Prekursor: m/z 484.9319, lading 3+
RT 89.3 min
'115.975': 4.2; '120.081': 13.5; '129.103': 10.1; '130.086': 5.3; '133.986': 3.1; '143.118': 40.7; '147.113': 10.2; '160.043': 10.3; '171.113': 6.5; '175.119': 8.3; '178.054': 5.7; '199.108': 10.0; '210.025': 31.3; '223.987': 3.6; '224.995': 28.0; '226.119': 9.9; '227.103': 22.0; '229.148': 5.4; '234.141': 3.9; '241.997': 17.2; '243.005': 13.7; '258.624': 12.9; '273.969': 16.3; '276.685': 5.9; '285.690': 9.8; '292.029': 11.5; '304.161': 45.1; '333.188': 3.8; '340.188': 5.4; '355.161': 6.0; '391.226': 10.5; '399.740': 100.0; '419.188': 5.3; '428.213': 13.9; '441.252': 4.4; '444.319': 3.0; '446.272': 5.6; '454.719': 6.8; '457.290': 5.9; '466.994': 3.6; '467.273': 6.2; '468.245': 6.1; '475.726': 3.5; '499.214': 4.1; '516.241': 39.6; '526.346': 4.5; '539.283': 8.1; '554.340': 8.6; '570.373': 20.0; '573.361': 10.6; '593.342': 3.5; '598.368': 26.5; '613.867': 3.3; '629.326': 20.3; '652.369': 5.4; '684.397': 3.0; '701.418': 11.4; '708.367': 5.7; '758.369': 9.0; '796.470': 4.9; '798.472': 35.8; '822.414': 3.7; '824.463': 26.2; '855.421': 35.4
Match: VRQTIPELPDER (confident)
Molecular formula: C62H105N19O21
Calculated mass: 1451.7732 Da
Mass error: +0.4 ppm
Cleavages seen: 7 of 11
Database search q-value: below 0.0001
Protein: Aspartyl/glutamyl-tRNA(Asn/Gln) amidotransferase subunit B (gatB, Q9RF06)
Species: Staphylococcus aureus
Measured neutral mass: 1451.774 Da
Residues whose order the peaks leave open: V1-I5
Peaks accounted for: 175.12 is y1, 304.16 is y2, 419.19 is y3, 516.24 is y4, 258.62 is y4^2, 629.33 is y5, 758.37 is y6, 855.42 is y7, 428.21 is y7^2, 598.37 is b5, 824.46 is b7, 499.21 is y4-17, 120.08 is b2-17^2, 467.27 is b4-18, 234.14 is b4-18^2, 570.37 is a5, 796.47 is a7, 340.19 is internal IPE

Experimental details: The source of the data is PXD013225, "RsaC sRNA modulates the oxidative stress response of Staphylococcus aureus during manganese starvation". Sample: Staphylococcus aureus. The peptides come from proteins digested with trypsin.